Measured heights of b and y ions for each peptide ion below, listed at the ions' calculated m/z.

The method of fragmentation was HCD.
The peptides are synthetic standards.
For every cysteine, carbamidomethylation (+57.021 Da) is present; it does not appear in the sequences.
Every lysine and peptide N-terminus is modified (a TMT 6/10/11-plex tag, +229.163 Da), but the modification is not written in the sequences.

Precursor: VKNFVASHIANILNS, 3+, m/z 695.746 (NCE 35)
220.093[0.113] = y2
329.239[0.019] = b1
333.177[0.019] = y3
400.773[0.019] = b3(2+)
474.308[0.076] = b4(2+)
523.842[0.113] = b5(2+)
559.360[0.283] = b6(2+)
602.876[1.000] = b7(2+)
671.406[0.925] = b8(2+)
727.948[0.170] = b9(2+)
763.466[0.151] = b10(2+)
820.488[0.226] = b11(2+)
877.030[0.057] = b12(2+)
1117.713[0.019] = b6
1204.745[0.038] = b7

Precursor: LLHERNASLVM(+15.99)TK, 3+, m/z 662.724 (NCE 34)
343.254[0.539] = b1
361.724[0.077] = b4(2+)
362.217[0.077] = y4(2+)
376.276[1.000] = y1
418.759[0.115] = y5(2+)
439.774[0.308] = b5(2+)
456.338[0.385] = b2
477.323[0.692] = y2
496.796[0.154] = b6(2+)
532.314[0.231] = b7(2+)
575.830[0.461] = b8(2+)
593.397[0.154] = b3
624.359[0.423] = y3
632.372[0.769] = b9(2+)
632.866[0.539] = y9(2+)
681.906[0.654] = b10(2+)
722.440[0.269] = b4
723.427[0.461] = y4
765.917[0.154] = y11(2+)
822.459[0.154] = y12(2+)

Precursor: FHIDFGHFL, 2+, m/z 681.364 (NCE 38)
132.102[0.010] = y1
279.170[0.110] = y2
371.708[0.310] = b4(2+)
377.239[0.240] = b1
416.229[0.110] = y3
445.242[0.070] = b5(2+)
473.251[0.040] = y4
473.753[0.320] = b6(2+)
514.298[0.550] = b2
542.282[0.280] = b7(2+)
615.817[0.040] = b8(2+)
620.319[0.040] = y5
627.382[0.220] = b3
735.346[0.030] = y6
742.409[0.790] = b4
889.477[0.290] = b5
946.498[1.000] = b6
985.489[0.010] = y8
1083.557[0.030] = b7

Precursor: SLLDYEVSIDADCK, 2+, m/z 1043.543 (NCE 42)
317.202[0.750] = b1
376.276[0.240] = y1
430.286[0.530] = b2
536.306[0.590] = y2
543.370[0.250] = b3
651.333[0.100] = y3
658.397[1.000] = b4
722.370[0.230] = y4
821.461[0.160] = b5
837.397[0.100] = y5
950.481[0.270] = y6
1037.513[0.050] = y7
1049.572[0.060] = b7
1136.582[0.060] = y8
1364.715[0.020] = b10
1428.688[0.010] = y10

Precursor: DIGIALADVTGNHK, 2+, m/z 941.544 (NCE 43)
345.197[1.000] = b1
376.276[0.550] = y1
458.281[0.270] = b2
513.335[0.370] = y2
515.303[0.700] = b3
627.378[0.100] = y3
628.387[0.560] = b4
684.399[0.170] = y4
699.424[0.490] = b5
785.447[0.150] = y5
812.508[0.200] = b6
883.545[0.060] = b7
884.515[0.110] = y6
998.572[0.320] = b8

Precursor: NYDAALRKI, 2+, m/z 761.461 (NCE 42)
344.213[0.670] = b1
450.813[0.570] = y6(2+)
489.360[0.380] = y2
507.276[0.120] = b2
622.303[1.000] = b3
645.461[0.060] = y3
693.341[0.280] = b4
695.914[0.060] = b8(2+)
764.378[0.400] = b5
829.582[0.100] = y5
877.462[0.220] = b6
900.619[0.780] = y6
1015.646[0.120] = y7
1033.563[0.100] = b7
1178.709[0.130] = y8

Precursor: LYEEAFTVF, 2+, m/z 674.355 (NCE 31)
166.086[0.080] = y1
265.155[0.110] = y2
343.254[0.040] = b1
506.318[0.050] = b2
635.360[0.120] = b3
764.403[0.560] = b4
835.440[1.000] = b5
982.508[0.410] = b6
1083.556[0.360] = b7

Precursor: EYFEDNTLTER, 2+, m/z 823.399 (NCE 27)
175.119[0.580] = y1
304.162[0.060] = y2
359.213[0.650] = b1
405.209[0.070] = y3
518.293[0.050] = y4
522.276[0.270] = b2
619.341[0.060] = y5
669.345[0.140] = b3
733.384[1.000] = y6
798.387[0.250] = b4
848.411[0.200] = y7
913.414[0.890] = b5
977.453[0.110] = y8
1027.457[0.090] = b6
1124.522[0.170] = y9
1128.505[0.150] = b7
1241.589[0.120] = b8
1287.585[0.250] = y10
1342.636[0.060] = b9
1471.679[0.140] = b10

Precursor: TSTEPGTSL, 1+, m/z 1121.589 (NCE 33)
331.218[0.140] = b1
418.250[0.120] = b2
474.256[0.210] = y5
519.298[0.230] = b3
603.298[0.010] = y6
648.340[1.000] = b4
745.393[0.050] = b5
802.414[0.080] = b6
903.462[0.110] = b7
990.494[0.060] = b8

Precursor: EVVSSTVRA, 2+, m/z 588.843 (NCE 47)
246.156[0.130] = y2
345.224[0.090] = y3
359.213[0.930] = b1
446.272[0.070] = y4
458.281[1.000] = b2
533.304[0.080] = y5
544.319[0.070] = b8(2+)
557.350[0.640] = b3
620.336[0.130] = y6
644.382[0.470] = b4
719.405[0.110] = y7
731.414[0.310] = b5
818.473[0.170] = y8
832.461[0.180] = b6
931.530[0.070] = b7